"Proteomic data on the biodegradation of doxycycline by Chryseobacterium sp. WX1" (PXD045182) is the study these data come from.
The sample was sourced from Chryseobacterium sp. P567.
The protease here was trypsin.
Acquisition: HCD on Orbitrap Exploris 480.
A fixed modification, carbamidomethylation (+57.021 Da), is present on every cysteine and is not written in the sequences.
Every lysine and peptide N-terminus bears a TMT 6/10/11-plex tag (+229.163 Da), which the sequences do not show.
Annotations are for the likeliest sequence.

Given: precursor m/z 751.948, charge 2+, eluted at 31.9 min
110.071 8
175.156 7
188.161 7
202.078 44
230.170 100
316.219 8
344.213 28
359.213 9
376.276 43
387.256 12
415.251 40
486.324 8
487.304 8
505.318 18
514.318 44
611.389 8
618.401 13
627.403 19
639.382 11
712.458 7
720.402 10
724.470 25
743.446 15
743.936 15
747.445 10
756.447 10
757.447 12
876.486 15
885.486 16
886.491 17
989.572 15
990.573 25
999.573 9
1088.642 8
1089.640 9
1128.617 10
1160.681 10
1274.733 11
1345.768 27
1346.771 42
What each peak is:
| m/z | ion |
|---|---|
| 376.276 | y1 |
| 505.318 | y2 |
| 618.401 | y3 |
| 747.445 | y4 |
| 876.486 | y5 |
| 989.572 | y6 |
| 1088.642 | y7 |
| 344.213 | b1 |
| 415.251 | b2 |
| 514.318 | b3 |
| 627.403 | b4 |
| 756.447 | b5 |
| 885.486 | b6 |
| 487.304 | y2-H2O |
| 316.219 | a1 |
| 387.256 | a2 |
| 486.324 | a3 |
| 230.170 | cleaved tag |
| 886.491 | b6 13C |
| 1089.640 | y7 13C |
Peptide: NAVIEEIEK
Confidence in the match: high, 99%
Lower-ranked matches: nothing close
Formula: C61[13C]8H117N13[15N]2O21 | Theoretical neutral mass: 1501.8758 Da | Share of listed intensity explained: 58% | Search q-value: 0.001 | Order taken from the database: none